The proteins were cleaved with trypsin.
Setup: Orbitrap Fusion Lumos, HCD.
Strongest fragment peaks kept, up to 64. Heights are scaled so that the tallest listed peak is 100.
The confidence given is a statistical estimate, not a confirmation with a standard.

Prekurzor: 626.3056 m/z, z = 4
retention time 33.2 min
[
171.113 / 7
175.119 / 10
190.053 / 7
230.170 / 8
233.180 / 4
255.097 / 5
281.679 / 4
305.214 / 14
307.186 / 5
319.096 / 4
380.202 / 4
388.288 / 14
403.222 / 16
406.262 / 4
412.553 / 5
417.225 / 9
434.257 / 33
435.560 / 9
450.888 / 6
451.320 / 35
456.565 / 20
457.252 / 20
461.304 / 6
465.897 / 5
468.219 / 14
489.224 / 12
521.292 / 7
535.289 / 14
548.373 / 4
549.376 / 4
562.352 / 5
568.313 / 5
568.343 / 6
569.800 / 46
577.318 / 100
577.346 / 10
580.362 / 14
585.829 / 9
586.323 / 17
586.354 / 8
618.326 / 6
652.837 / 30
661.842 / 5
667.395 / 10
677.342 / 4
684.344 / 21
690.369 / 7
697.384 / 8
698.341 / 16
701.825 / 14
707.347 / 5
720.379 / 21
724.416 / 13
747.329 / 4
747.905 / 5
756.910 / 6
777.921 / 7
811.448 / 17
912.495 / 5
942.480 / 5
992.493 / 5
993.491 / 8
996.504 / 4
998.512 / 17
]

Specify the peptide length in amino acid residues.
Length: 16 residues.

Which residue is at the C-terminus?
Lysine, K.

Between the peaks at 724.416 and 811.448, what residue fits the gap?
Measured gap 87.032 versus residue mass 87.032: a match to serine (S).

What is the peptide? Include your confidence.
1. [TMTpro]-EQDRVHS[Phospho]PC[Carbamidomethyl]PTSGSEK[TMTpro], 99%

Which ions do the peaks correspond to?
451.320	y1
580.362	y2
667.395	y3
724.416	y4
811.448	y5
912.495	y6
434.257	b1
677.342	b3
417.225	b4++
535.289	b6++
747.329	b9++
562.352	y2-H2O
281.679	y2-H2O++
569.800	b7-H3PO4++
618.326	b8-H3PO4++
698.341	b9-H3PO4++
406.262	a1
305.214	whole tag

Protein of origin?
RNA-binding region-containing protein 3 (RNPC3, Q96LT9), residues 102 to 117.